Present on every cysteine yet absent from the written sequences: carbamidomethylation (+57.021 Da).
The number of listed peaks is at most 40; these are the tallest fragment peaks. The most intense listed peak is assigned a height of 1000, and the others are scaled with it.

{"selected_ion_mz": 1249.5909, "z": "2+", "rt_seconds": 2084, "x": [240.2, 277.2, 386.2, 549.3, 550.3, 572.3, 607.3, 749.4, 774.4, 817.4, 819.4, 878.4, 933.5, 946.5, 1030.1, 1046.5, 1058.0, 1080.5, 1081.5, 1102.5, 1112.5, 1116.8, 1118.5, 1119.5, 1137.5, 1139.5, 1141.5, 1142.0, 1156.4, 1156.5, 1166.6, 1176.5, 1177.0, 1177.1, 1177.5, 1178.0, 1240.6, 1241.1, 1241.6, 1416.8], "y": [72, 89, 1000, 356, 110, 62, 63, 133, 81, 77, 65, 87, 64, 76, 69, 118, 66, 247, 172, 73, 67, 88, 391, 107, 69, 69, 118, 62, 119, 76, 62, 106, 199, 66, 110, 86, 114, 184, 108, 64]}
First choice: ETKMDLVQTSEVMQESLYPAAQ, fairly high, 90%
Mods: none; Formula: C106H172N26O39S2; Mass error: -1.8 ppm; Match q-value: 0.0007; Protein match: Reticulon-4 (RTN4, Q9NQC3); Organism: Homo sapiens; Specificity: one end was not made by the enzyme; Order taken from the database: E1-V7, Q8-T9, S10-V12, M13-Q14, S16-L17, P19-A20, A21-Q22
Identified fragments:
m/z 386.2: y4
m/z 549.3: y5
m/z 749.4: y7
m/z 878.4: y8
m/z 1137.5: y10
m/z 817.4: b7
m/z 1046.5: b9
m/z 1141.5: b20++
m/z 1240.6: parent-H2O++
m/z 550.3: y5 13C

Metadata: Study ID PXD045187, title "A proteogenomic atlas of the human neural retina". Sample from Homo sapiens. Proteins were subjected to digestion with chymotrypsin. Mass spectrometer: timsTOF Pro 2. Low-resolution MS/MS; allow 0.5 m/z on fragment masses.